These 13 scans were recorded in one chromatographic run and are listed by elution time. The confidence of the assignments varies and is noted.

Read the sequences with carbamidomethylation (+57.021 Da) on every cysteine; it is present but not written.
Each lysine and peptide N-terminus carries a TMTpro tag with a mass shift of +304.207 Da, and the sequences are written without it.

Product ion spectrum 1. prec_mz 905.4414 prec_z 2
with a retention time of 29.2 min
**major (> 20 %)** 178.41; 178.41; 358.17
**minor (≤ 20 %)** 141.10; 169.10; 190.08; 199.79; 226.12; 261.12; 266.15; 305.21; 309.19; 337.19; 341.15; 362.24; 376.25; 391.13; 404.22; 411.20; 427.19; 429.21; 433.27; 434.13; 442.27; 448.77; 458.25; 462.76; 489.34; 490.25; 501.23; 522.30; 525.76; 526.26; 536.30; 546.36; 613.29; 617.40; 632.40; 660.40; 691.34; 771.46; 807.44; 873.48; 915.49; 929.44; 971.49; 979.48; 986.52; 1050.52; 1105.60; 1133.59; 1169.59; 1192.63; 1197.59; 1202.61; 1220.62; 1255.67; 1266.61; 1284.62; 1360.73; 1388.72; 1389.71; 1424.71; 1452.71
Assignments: 358.17 = y(4)+, 546.36 = b(3)+, 1050.52 = b(8)+, 660.40 = b(4)+, 526.26 = y(6)+, 226.12 = PAG internal, 915.49 = b(7)-CH4SO+, 1197.59 = b(9)+, 979.48 = b(7)+, 341.15 = y(4)-NH3+, 1133.59 = b(9)-CH4SO+, 1284.62 = b(10)+, 433.27 = b(2)+, 1266.61 = b(10)-H2O+, 1220.62 = b(10)-CH4SO+, 986.52 = b(8)-CH4SO+, 190.08 = y(2)+, 1169.59 = a(9)+, 613.29 = y(7)+, 305.21 = whole tag, 261.12 = y(3)+, 807.44 = b(5)+, 337.19 = PAPA internal, 434.13 = NM(ox)GD internal, 1452.71 = b(12)+, 362.24 = b(1)+, 429.21 = y(5)+, 1389.71 = b(12)-CH4SO+ 13C, 1388.72 = b(12)-CH4SO+, 1424.71 = a(12)+, 632.40 = a(4)+, 266.15 = PAP internal, 391.13 = M(ox)GDA internal
Assignment: GAINM(ox)GDAFSPAPAGN (confidence 0.99)
Elemental formula: C71[13C]7H121N19[15N]2O26S
Share of listed intensity explained: 50%
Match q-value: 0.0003
Order not fixed by the main ion series: G6-D7, G15-N16

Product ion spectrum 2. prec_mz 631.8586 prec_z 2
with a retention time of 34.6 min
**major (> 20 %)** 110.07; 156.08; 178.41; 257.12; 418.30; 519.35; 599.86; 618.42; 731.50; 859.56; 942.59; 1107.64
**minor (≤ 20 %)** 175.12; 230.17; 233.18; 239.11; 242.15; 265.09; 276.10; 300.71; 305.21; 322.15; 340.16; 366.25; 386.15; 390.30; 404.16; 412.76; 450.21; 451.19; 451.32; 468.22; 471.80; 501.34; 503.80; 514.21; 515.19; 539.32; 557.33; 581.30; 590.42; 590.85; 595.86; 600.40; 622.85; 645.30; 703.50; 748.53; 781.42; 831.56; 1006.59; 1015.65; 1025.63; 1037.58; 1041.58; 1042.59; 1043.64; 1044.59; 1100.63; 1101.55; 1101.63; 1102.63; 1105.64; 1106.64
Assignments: 156.08 = y(1)+, 618.42 = b(3)+, 599.86 = prec-CH4SO++, 731.50 = b(4)+, 859.56 = b(5)+, 257.12 = y(2)+, 110.07 = imm(H), 519.35 = b(2)+, 418.30 = b(1)+, 1107.64 = b(7)+, 942.59 = b(6)-CH4SO+, 239.11 = y(2)-H2O+, 340.16 = y(3)-CH4SO+, 404.16 = y(3)+, 600.40 = b(3)-H2O+, 590.42 = a(3)+, 1043.64 = b(7)-CH4SO+, 831.56 = a(5)+, 622.85 = prec-H2O++, 1006.59 = b(6)+, 242.15 = LQ internal, 703.50 = a(4)+, 305.21 = whole tag, 581.30 = y(5)-CH4SO+, 645.30 = y(5)+, 515.19 = y(4)-NH3+, 390.30 = a(1)+, 386.15 = y(3)-H2O+, 501.34 = b(2)-H2O+, 514.21 = y(4)-H2O+, 468.22 = y(4)-CH4SO+, 781.42 = y(7)-CH4SO+, 276.10 = QM(ox) internal
Assignment: LTVLQM(ox)TH (confidence 0.99)
Elemental formula: C49[13C]7H96N12[15N]2O16S
Share of listed intensity explained: 75%
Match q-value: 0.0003
Order not fixed by the main ion series: none

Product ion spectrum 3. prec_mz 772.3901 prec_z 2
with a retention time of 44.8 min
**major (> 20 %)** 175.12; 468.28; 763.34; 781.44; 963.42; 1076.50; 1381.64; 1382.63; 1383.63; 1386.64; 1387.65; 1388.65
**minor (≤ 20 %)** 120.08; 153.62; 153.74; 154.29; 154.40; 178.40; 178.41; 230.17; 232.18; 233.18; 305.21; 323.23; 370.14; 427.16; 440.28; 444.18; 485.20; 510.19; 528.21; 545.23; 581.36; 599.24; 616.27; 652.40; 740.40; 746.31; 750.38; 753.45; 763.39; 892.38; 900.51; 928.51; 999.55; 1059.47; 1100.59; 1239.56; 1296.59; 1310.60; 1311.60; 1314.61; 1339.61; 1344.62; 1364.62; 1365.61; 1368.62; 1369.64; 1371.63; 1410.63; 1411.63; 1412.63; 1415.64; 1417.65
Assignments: 175.12 = y(1)+, 1076.50 = y(10)+, 763.34 = y(7)+, 781.44 = b(4)+, 468.28 = b(1)+, 963.42 = y(9)+, 581.36 = b(2)+, 652.40 = b(3)+, 440.28 = a(1)+, 928.51 = b(5)+, 892.38 = y(8)+, 305.21 = whole tag, 999.55 = b(6)+, 528.21 = y(5)-NH3+, 616.27 = y(6)+, 763.39 = prec-H2O++, 120.08 = imm(F), 545.23 = y(5)+, 444.18 = y(4)+, 599.24 = y(6)-NH3+, 1100.59 = b(7)+, 370.14 = y(3)-NH3+, 427.16 = y(4)-NH3+, 746.31 = y(7)-NH3+, 1059.47 = y(10)-NH3+, 900.51 = a(5)+, 753.45 = a(4)+
Assignment: YLAEFATGN(-nh3)DR (confidence 0.75)

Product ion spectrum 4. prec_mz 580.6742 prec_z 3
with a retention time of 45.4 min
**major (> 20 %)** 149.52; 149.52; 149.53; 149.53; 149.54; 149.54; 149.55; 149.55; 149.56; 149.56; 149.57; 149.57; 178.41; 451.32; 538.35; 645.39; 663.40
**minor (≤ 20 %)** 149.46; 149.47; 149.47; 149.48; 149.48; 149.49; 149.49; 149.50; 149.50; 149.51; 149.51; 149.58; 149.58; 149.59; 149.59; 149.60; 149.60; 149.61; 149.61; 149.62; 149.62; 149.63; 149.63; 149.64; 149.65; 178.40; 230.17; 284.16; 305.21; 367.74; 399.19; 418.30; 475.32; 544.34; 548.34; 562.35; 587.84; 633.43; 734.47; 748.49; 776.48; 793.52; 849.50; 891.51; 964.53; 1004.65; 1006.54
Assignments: 538.35 = y(2)+, 663.40 = b(4)+, 645.39 = b(4)-H2O+, 451.32 = y(1)+, 418.30 = b(1)+, 562.35 = b(3)+, 964.53 = y(6)+, 891.51 = b(6)+, 475.32 = b(2)+, 284.16 = T(-h2o)IS internal, 633.43 = y(3)-H2O+, 849.50 = y(5)+, 1006.54 = b(7)+, 776.48 = b(5)+, 544.34 = b(3)-H2O+, 305.21 = whole tag, 399.19 = DT(-h2o)IS internal, 734.47 = y(4)+, 367.74 = y(4)++, 748.49 = a(5)+
Assignment: IGSTIDDT(-h2o)ISK (confidence 0.75)

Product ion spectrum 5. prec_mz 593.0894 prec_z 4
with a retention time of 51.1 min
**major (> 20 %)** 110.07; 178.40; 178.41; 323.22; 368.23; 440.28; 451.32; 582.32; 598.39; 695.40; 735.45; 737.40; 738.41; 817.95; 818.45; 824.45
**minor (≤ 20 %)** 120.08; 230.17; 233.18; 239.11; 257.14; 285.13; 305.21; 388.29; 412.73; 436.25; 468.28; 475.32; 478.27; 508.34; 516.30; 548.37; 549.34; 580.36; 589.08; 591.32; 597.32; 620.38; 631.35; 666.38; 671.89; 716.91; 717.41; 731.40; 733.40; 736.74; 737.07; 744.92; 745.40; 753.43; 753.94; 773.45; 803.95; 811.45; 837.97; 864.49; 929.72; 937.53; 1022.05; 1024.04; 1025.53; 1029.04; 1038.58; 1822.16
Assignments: 451.32 = y(1)+, 824.45 = y(4)+, 695.40 = y(3)+, 818.45 = y(11)++ 13C, 817.95 = y(11)++, 735.45 = b(4)+, 717.41 = b(4)-H2O+, 305.21 = whole tag, 753.94 = y(10)++ 13C, 753.43 = y(10)++, 716.91 = b(10)++, 864.49 = b(5)+, 120.08 = imm(F), 937.53 = y(5)+, 773.45 = b(11)++, 744.92 = y(10)-NH3++, 837.97 = b(12)++, 548.37 = y(2)+, 412.73 = y(4)++
Assignment: FT(-h2o)ISEAVLERLEM(ox)PK (confidence 0.55); alternatively FTIS(-h2o)EAVLERLEM(ox)PK (confidence 0.25)
These differ only in where the modification sits.

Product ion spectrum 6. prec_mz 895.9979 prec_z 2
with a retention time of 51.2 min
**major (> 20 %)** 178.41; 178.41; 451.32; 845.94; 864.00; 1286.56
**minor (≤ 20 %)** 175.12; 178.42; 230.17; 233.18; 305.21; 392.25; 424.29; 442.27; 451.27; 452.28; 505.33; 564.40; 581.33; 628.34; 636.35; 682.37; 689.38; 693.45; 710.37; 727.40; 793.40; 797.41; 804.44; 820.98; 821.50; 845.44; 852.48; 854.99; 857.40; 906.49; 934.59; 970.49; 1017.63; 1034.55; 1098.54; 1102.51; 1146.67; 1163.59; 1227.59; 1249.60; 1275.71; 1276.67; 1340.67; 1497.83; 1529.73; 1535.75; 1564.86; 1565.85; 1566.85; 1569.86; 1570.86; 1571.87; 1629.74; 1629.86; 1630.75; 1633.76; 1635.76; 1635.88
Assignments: 864.00 = prec-CH4SO++, 451.32 = y(1)+, 564.40 = y(2)+, 710.37 = b(3)+, 1163.59 = b(7)-CH4SO+, 305.21 = whole tag, 821.50 = y(4)+, 452.28 = b(1)+, 1034.55 = b(6)-CH4SO+, 693.45 = y(3)+, 581.33 = b(2)+, 1276.67 = b(8)-CH4SO+, 906.49 = b(5)-CH4SO+, 857.40 = b(4)+, 1227.59 = b(7)+, 1017.63 = y(6)-CH4SO+, 793.40 = b(4)-CH4SO+, 934.59 = y(5)+, 970.49 = b(5)+, 424.29 = a(1)+, 1275.71 = y(8)-CH4SO+, 1146.67 = y(7)-CH4SO+, 1098.54 = b(6)+, 682.37 = a(3)+, 1340.67 = b(8)+
Assignment: FEEM(ox)IQQ(deam)IK (confidence 0.99)
Elemental formula: C68[13C]14H133N13[15N]4O24S
Share of listed intensity explained: 39%
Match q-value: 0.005
Order not fixed by the main ion series: none

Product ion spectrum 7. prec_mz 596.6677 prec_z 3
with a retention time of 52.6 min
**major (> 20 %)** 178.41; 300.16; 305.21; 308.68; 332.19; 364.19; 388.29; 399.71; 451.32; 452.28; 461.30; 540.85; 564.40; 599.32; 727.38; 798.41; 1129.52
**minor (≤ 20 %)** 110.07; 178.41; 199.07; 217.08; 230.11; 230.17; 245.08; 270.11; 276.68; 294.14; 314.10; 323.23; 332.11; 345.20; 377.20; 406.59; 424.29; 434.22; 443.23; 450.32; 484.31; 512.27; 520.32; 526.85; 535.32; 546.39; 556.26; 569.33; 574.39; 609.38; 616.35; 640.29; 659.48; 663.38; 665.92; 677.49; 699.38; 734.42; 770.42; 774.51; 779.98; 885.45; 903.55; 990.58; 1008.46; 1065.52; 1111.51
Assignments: 451.32 = y(1)+, 599.32 = b(2)+, 452.28 = b(1)+, 305.21 = whole tag, 727.38 = b(3)+, 798.41 = b(4)+, 564.40 = y(2)+, 546.39 = y(2)-H2O+, 990.58 = y(6)+, 535.32 = b(2)-CH4SO+, 885.45 = b(5)+, 663.38 = b(3)-CH4SO+, 774.51 = y(4)+, 734.42 = b(4)-CH4SO+, 903.55 = y(5)+, 424.29 = a(1)+, 699.38 = a(3)+, 314.10 = SED(-h2o) internal, 659.48 = y(3)-H2O+, 677.49 = y(3)+, 770.42 = a(4)+, 1111.51 = b(7)+
Assignment: FM(ox)QASED(-h2o)LLK (confidence 0.85)
Elemental formula: C68[13C]14H132N14[15N]4O23S
Share of listed intensity explained: 49%
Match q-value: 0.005
Order not fixed by the main ion series: none

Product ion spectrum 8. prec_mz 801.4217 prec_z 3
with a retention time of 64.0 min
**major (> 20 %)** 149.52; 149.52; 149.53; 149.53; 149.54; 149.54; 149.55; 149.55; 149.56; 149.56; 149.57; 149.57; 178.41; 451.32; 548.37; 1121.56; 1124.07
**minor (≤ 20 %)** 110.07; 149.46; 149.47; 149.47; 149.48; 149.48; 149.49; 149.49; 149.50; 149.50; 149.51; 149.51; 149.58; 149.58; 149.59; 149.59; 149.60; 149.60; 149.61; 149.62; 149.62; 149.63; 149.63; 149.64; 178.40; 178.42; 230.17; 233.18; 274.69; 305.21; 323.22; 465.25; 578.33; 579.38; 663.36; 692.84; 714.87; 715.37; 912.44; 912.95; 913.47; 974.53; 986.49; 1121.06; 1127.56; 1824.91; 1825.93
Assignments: 451.32 = y(1)+, 578.33 = b(2)+, 465.25 = b(1)+, 715.37 = y(10)++ 13C, 1825.93 = y(14)+ 13C, 305.21 = whole tag, 714.87 = y(10)++, 1127.56 = y(7)+, 974.53 = b(6)+, 579.38 = y(2)+, 1824.91 = y(14)+
Assignment: CIPALDSLTPANEDQK plus a sodium ion in place of a proton (+21.982 Da), site not determined (confidence 0.40)

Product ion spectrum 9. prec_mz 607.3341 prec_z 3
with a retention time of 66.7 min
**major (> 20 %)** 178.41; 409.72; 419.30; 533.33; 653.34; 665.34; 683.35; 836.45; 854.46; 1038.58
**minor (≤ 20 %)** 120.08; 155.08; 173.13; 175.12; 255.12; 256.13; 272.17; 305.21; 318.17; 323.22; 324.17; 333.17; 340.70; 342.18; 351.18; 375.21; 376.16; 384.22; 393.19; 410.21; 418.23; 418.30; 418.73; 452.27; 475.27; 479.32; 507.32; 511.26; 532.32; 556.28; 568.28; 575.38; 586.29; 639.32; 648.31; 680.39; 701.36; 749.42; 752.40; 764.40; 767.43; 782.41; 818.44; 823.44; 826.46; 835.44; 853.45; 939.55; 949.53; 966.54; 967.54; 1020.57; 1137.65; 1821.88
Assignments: 683.35 = y(7)+, 836.45 = b(5)-H2O+, 854.46 = b(5)+, 665.34 = y(7)-H2O+, 533.33 = b(2)+, 1038.58 = b(7)+, 418.30 = b(1)+, 342.18 = y(7)++, 853.45 = y(9)+, 749.42 = b(4)-H2O+, 305.21 = whole tag, 680.39 = b(3)+, 120.08 = imm(F), 767.43 = b(4)+, 333.17 = y(7)-H2O++, 967.54 = b(6)+, 782.41 = y(8)+, 586.29 = y(6)+, 835.44 = y(9)-H2O+, 568.28 = y(6)-H2O+, 949.53 = b(6)-H2O+, 1137.65 = b(8)+, 410.21 = y(4)-H2O+, 826.46 = a(5)+, 764.40 = y(8)-H2O+, 324.17 = y(3)-NH3+, 155.08 = PG internal, 511.26 = y(5)-H2O+, 256.13 = PGT internal, 939.55 = a(6)+, 272.17 = y(2)+, 175.12 = y(1)+, 1020.57 = b(7)-H2O+, 966.54 = y(10)+
Assignment: IDFSSIAVPGTSS(-h2o)PR (confidence 0.80); alternatively IDFSSIAVPGTS(-h2o)SPR (confidence 0.05)
These differ only in where the modification sits.

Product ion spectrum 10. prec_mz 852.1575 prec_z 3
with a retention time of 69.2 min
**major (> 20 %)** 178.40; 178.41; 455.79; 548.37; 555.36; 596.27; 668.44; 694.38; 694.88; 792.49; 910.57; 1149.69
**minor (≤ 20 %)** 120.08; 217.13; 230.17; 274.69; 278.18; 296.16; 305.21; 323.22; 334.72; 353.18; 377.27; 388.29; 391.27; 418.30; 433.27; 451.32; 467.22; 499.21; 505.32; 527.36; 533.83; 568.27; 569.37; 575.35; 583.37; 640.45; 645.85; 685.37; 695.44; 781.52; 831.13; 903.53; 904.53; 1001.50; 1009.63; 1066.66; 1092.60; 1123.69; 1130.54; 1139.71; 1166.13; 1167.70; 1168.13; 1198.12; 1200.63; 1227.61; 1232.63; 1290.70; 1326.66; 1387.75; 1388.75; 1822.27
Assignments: 548.37 = y(2)+, 792.49 = y(4)+, 694.88 = y(10)++ 13C, 694.38 = y(10)++, 555.36 = b(2)+, 455.79 = b(5)++, 668.44 = b(3)+, 1149.69 = b(8)-H2O+, 596.27 = PPTGN(deam)Q internal, 910.57 = b(5)+, 781.52 = b(4)+, 334.72 = b(3)++, 1009.63 = b(6)+, 418.30 = b(1)+, 278.18 = b(2)++, 1066.66 = b(7)+, 451.32 = y(1)+, 1388.75 = y(10)+ 13C, 1167.70 = b(8)+, 391.27 = b(4)++, 1387.75 = y(10)+, 533.83 = b(7)++, 695.44 = y(3)+, 305.21 = whole tag, 575.35 = b(8)-H2O++, 274.69 = y(2)++, 1290.70 = y(9)+, 640.45 = a(3)+, 505.32 = b(6)++, 1092.60 = y(7)+, 296.16 = TPP internal, 645.85 = y(9)++, 1139.71 = a(8)+, 685.37 = y(10)-H2O++, 353.18 = GTPP internal, 499.21 = PTGN(deam)Q internal, 527.36 = a(2)+, 904.53 = y(5)-NH3+ 13C, 903.53 = y(5)-NH3+, 120.08 = imm(F)
Assignment: LHIIEVGTPPTGN(deam)QPFPK (confidence 0.70); alternatively LHIIEVGTPPTGNQ(deam)PFPK (confidence 0.25)
These differ only in where the modification sits.

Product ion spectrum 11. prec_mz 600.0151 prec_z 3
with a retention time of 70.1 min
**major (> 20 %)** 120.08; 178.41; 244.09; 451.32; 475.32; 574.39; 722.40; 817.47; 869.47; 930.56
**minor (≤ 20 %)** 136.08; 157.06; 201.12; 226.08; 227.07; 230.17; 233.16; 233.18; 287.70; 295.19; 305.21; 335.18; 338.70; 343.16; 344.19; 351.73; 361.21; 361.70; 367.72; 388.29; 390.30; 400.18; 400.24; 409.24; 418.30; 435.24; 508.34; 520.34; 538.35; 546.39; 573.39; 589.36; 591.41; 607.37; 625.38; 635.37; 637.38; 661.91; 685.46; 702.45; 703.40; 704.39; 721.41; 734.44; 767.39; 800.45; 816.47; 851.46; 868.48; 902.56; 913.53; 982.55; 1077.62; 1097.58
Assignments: 817.47 = b(5)+, 574.39 = b(3)+, 475.32 = b(2)+, 120.08 = imm(F), 244.09 = QD internal, 451.32 = y(1)+, 930.56 = b(6)+, 418.30 = b(1)+, 721.41 = y(4)+, 702.45 = b(4)+, 538.35 = y(2)+, 305.21 = whole tag, 546.39 = a(3)+, 607.37 = y(3)+, 589.36 = y(3)-H2O+, 520.34 = y(2)-H2O+, 868.48 = y(5)+, 704.39 = y(4)-NH3+, 800.45 = b(5)-NH3+, 361.21 = y(4)++, 902.56 = a(6)+, 851.46 = y(5)-NH3+, 390.30 = a(1)+, 703.40 = y(4)-H2O+, 1077.62 = b(7)+, 343.16 = VQD internal, 295.19 = y(3)-H2O++, 913.53 = b(6)-NH3+, 400.18 = GVQD internal, 157.06 = S(-h2o)S internal
Assignment: LGVQDLFNS(-h2o)SK (confidence 0.75); alternatively LGVQDLFNSS(-h2o)K (confidence 0.10)
These differ only in where the modification sits.

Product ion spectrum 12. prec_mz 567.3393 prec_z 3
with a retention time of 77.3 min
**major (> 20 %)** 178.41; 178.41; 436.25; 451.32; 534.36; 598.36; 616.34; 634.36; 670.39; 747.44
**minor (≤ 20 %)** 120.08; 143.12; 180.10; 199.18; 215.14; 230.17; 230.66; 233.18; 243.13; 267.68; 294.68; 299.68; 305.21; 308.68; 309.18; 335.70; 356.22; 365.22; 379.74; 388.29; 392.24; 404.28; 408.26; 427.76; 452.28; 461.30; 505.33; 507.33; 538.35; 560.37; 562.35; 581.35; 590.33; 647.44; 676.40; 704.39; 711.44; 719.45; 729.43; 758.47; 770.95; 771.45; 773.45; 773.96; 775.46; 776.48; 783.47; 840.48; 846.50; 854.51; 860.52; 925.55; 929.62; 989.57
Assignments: 451.32 = y(1)+, 670.39 = b(3)+, 783.47 = b(4)+, 305.21 = whole tag, 676.40 = y(3)+, 854.51 = b(5)+, 775.46 = y(4)+, 120.08 = imm(F), 452.28 = b(1)+, 925.55 = b(6)+, 562.35 = y(2)-NH3+, 846.50 = y(5)+
Assignment: FFALAAVN(-nh3)QK (confidence 0.55); alternatively FFALAAVNQ(-nh3)K (confidence 0.20)
These differ only in where the modification sits.

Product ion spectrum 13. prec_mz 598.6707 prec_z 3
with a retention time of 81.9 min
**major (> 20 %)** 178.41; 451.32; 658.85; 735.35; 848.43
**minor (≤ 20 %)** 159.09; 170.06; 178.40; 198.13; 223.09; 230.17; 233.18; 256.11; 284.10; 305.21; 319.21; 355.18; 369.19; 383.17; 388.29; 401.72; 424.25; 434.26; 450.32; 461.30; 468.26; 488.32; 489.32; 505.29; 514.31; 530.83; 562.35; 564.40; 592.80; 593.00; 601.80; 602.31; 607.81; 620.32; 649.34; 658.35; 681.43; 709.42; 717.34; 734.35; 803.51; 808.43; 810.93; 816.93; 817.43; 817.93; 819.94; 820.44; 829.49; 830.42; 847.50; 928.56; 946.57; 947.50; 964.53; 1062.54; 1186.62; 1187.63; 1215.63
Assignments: 735.35 = b(4)+, 451.32 = y(1)+, 848.43 = b(5)+, 564.40 = y(2)+, 620.32 = b(3)+, 305.21 = whole tag, 434.26 = b(1)+, 602.31 = b(3)-H2O+, 820.44 = a(5)+, 847.50 = y(4)+, 159.09 = imm(W), 947.50 = b(6)+, 946.57 = y(5)+, 505.29 = b(2)+, 383.17 = VN(-nh3)W internal, 284.10 = N(-nh3)W internal, 424.25 = y(4)++, 256.11 = N(-nh3)W-CO internal, 829.49 = y(4)-H2O+, 717.34 = b(4)-H2O+, 830.42 = b(5)-H2O+
Assignment: EADDIVN(-nh3)WLK (confidence 0.75)

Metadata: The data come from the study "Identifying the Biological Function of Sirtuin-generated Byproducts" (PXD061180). Material from Homo sapiens was analysed. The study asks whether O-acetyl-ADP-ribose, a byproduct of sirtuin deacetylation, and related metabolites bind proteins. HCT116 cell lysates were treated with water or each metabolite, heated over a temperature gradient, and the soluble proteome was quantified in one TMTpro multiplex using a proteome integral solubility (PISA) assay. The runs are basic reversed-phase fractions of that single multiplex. Sample conditions: strain: HCT116; material: cell lysate; extract: soluble fraction after 48-58 °C heat gradient; multiplexed treatments: water control, O-acetyl-ADP-ribose, ADP-ribose, nicotinamide, NAD, AMP (1 mM each). Proteins were subjected to digestion with trypsin. Instrument: Orbitrap Fusion Lumos, HCD.